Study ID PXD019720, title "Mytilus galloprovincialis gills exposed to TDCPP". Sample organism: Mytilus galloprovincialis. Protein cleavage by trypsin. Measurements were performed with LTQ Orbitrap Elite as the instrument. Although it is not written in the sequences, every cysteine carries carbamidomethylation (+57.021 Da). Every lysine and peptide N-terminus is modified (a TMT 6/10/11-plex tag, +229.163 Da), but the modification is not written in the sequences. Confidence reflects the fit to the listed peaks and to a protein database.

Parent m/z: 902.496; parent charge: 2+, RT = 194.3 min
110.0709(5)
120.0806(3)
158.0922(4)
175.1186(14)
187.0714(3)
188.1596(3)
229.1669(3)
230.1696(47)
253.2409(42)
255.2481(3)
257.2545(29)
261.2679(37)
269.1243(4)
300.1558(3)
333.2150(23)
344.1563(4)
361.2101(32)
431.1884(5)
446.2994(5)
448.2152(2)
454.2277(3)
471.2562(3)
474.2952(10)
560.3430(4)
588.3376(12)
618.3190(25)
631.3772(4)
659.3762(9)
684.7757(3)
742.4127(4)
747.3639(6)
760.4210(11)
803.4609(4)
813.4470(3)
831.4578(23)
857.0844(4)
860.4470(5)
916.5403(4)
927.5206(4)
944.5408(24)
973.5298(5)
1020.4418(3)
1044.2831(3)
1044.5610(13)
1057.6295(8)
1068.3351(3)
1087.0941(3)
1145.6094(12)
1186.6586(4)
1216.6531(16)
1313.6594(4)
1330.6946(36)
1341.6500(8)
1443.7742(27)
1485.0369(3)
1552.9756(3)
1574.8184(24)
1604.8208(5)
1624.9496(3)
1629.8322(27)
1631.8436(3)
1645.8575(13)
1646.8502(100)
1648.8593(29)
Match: MINATALIEGLSGER
Confidence: very strong
PTMs: only the fixed ones | Molecular formula: C74[13C]4H135N20[15N]O25S | Theoretical neutral mass: 1802.9763 Da | Species: Mytilus galloprovincialis
Ions assigned: y(1) at 175.12 | y(4) at 448.22 | y(6) at 618.32 | y(7) at 747.36 | y(8) at 860.45 | y(9) at 973.53 | y(10) at 1044.56 | y(11) at 1145.61 | y(12) at 1216.65 | y(13) at 1330.69 | y(14) at 1443.77 | b(1) at 361.21 | b(2) at 474.30 | b(3) at 588.34 | b(4) at 659.38 | b(5) at 760.42 | b(6) at 831.46 | b(7) at 944.54 | b(8) at 1057.63 | b(9) at 1186.66 | y(1)-NH3 at 158.09 | y(3)-NH3 at 344.16 | y(4)-NH3 at 431.19 | y(13)-NH3 at 1313.66 | b(5)-H2O at 742.41 | b(6)-H2O at 813.45 | b(7)-NH3 at 927.52 | a(1) at 333.22 | a(2) at 446.30 | a(3) at 560.34 | a(4) at 631.38 | a(6) at 803.46 | internal EG at 187.07 | internal IEG at 300.16 | intact tag at 230.17